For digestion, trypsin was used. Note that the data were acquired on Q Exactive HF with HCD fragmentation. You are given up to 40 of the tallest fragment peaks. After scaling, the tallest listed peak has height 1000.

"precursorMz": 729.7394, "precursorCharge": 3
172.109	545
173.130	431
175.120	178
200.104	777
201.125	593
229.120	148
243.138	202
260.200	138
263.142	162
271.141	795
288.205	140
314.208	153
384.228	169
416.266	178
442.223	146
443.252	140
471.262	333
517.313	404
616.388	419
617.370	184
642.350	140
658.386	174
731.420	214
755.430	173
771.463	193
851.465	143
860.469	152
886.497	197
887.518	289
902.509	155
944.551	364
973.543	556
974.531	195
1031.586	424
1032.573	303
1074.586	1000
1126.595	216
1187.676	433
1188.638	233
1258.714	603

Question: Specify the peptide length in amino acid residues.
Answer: Number of residues: 20.

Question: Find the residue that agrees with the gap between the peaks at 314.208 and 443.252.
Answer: Observed difference: 129.044. Matching residue: glutamate (E). Residue mass: 129.043.

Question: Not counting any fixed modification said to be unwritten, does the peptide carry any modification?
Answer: Yes, as follows: carbamidomethylation on C9.

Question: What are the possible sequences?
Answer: {"SLLEAQLLC[+57.0215]QSGGTLVTQLR": "99%"}

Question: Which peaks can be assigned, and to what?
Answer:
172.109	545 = none
173.130	431 = a2+
175.120	178 = y1+
200.104	777 = none
201.125	593 = b2+
229.120	148 = none
243.138	202 = none
260.200	138 = none
263.142	162 = none
271.141	795 = none
288.205	140 = y2+
314.208	153 = b3+
384.228	169 = none
416.266	178 = y3+
442.223	146 = none
443.252	140 = b4+
471.262	333 = none
517.313	404 = y4+
616.388	419 = y5+
617.370	184 = none
642.350	140 = b6+
658.386	174 = none
731.420	214 = none
755.430	173 = b7+
771.463	193 = none
851.465	143 = none
860.469	152 = none
886.497	197 = none
887.518	289 = y8+
902.509	155 = none
944.551	364 = y9+
973.543	556 = none
974.531	195 = none
1031.586	424 = y10+
1032.573	303 = none
1074.586	1000 = none
1126.595	216 = none
1187.676	433 = none
1188.638	233 = none
1258.714	603 = none

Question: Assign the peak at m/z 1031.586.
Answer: m/z: 1031.586 | Ion: y10+ | Description: the last 10 residues (SGGTLVTQLR), charge 1+